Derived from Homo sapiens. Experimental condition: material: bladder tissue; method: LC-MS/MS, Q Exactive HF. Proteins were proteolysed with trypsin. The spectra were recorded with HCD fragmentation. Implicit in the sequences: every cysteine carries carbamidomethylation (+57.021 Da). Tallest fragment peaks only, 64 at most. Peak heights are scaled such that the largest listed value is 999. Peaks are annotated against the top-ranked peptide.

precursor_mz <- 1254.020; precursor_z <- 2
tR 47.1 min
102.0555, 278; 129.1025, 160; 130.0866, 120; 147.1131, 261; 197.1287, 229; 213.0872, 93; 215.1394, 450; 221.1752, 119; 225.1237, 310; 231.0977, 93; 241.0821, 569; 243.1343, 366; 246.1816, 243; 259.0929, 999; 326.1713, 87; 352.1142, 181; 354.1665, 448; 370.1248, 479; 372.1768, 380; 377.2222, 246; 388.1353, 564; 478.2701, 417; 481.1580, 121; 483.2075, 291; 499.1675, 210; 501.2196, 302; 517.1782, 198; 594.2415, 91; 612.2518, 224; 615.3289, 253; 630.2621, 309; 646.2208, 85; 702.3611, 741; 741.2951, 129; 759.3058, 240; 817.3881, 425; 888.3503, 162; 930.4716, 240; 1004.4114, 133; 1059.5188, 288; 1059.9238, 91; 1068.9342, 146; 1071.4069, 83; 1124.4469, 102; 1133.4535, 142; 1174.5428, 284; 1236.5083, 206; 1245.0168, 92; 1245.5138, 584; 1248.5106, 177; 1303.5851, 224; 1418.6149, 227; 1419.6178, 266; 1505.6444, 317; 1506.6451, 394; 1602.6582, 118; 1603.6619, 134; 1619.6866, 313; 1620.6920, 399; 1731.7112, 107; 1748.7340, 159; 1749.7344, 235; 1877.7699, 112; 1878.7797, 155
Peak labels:
102.0555: a1
129.1025: y1-H2O
130.0866: y1-NH3
147.1131: y1
215.1394: a2
225.1237: b2-H2O
231.0977: internal EE-CO
241.0821: internal EE-H2O
243.1343: b2
246.1816: y2
259.0929: internal EE
354.1665: b3-H2O
370.1248: internal EEE-H2O
372.1768: b3
377.2222: y3
388.1353: internal EEE
478.2701: y4
483.2075: b4-H2O
501.2196: b4
517.1782: internal EEEE
612.2518: b5-H2O
615.3289: y5
630.2621: b5
702.3611: y6
741.2951: b6-H2O
759.3058: b6
817.3881: y7
888.3503: b7
930.4716: y8
1059.5188: y9
1059.9238: y18-NH3^2+
1071.4069: b9-H2O
1124.4469: y19-NH3^2+
1174.5428: y10
1245.0168: parent-H2O^2+
1245.5138: parent-NH3^2+
1303.5851: y11
1418.6149: y12
1419.6178: y12 iso1
1505.6444: y13
1506.6451: y13 iso1
1602.6582: y14-NH3
1603.6619: y14-NH3 iso1
1619.6866: y14
1620.6920: y14 iso1
1731.7112: y15-NH3
1748.7340: y15
1749.7344: y15 iso1
1877.7699: y16
1878.7797: y16 iso1
Candidate sequences:
#1 ELEEEEENSDEDELDSHTMVK (0.99)
Elemental formula: C100H155N25O48S
Share of listed intensity explained: 88%
Organism: Homo sapiens
Order not shown by the fragments: E1-L2